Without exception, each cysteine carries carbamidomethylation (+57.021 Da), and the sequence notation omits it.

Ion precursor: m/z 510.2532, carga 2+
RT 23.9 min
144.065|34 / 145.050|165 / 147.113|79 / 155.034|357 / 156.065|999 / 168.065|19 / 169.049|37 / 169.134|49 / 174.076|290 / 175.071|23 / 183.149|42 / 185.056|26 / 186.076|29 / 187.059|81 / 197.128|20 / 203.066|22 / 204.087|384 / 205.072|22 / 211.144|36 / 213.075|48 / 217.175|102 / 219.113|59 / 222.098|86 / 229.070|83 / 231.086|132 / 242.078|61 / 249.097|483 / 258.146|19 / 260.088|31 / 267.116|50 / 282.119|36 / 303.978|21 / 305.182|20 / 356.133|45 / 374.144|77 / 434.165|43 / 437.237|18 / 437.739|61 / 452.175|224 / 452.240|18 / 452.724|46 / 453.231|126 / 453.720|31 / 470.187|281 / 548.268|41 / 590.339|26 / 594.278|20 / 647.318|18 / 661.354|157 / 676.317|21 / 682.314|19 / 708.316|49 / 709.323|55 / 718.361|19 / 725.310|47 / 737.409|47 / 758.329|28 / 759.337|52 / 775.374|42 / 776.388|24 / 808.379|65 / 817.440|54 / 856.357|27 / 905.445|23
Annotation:
* 147.113 = y1
* 305.182 = y3
* 548.268 = y5
* 661.354 = y6
* 817.440 = y8
* 203.066 = b2
* 260.088 = b3
* 185.056 = b2-H2O
* 242.078 = b3-H2O
* 175.071 = a2
Candidate sequences:
- DSGVLDQSAK - 90%
Molecular formula: C41H70N12O18
Theoretical neutral mass: 1018.4931 Da
Protein: Rab11 family-interacting protein 5 (RAB11FIP5, E1BNE5)
Species: Bos taurus
Observed mass: 1018.492 Da

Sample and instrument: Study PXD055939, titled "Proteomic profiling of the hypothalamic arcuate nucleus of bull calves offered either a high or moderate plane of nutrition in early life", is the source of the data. The biological source of the sample is Bos taurus. Sample conditions: material: hypothalamic arcuate nucleus. The peptides come from proteins digested with trypsin. Fragmentation was carried out by HCD, with Q Exactive HF as the instrument.